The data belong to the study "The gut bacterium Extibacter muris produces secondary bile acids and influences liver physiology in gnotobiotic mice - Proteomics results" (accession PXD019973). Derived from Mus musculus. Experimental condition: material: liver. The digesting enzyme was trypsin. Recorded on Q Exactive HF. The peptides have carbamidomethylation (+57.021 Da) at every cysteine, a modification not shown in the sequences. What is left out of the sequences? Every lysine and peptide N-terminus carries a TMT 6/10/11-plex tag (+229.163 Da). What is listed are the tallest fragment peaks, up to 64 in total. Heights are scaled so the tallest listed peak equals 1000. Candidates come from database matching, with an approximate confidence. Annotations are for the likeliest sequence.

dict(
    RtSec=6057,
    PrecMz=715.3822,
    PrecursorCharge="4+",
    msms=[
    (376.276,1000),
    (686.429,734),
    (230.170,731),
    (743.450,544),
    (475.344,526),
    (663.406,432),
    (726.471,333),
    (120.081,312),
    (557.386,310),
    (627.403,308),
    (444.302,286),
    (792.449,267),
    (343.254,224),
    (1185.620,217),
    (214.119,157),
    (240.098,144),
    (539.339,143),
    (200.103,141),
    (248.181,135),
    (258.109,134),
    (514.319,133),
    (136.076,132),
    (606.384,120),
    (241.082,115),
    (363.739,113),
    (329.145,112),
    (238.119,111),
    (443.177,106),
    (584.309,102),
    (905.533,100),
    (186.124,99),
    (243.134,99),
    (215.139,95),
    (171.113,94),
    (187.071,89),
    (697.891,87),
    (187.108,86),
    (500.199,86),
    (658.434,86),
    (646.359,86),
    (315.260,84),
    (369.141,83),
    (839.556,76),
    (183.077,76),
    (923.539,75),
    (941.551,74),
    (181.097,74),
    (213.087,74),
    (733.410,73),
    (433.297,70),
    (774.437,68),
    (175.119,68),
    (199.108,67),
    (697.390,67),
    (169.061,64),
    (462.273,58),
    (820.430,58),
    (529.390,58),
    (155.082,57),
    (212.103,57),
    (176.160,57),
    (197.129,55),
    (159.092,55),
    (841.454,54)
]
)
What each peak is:
mz,ion
376.276,y1
475.344,y2
606.384,y3
663.406,y4
792.449,y5
905.533,y6
343.254,b1
444.302,b2
557.386,b3
686.429,b4
743.450,b5
941.551,b7
1185.620,b9
774.437,y5-H2O
923.539,b7-H2O
315.260,a1
529.390,a3
658.434,a4
155.082,internal GP
169.061,internal EG-H2O
171.113,internal VA
181.097,internal PT-H2O
186.124,internal VN-CO
187.071,internal EG
197.129,internal TL-H2O
199.108,internal PT
200.103,internal AQ
214.119,internal VN
215.139,internal TL
240.098,internal QE-H2O
243.134,internal LE
258.109,internal QE
329.145,internal DVN
443.177,internal PTED
230.170,intact tag
Putative peptide: ITLEGPTEDVNVAQEQIEGMVK 90%
Modified residues: only the fixed ones
Molecular formula: C118[13C]8H210N28[15N]2O42S
Mass error: -5.3 ppm
Explained intensity: 70%
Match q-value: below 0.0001
Protein's organism: Mus musculus
Precursor neutral mass: 2857.500 Da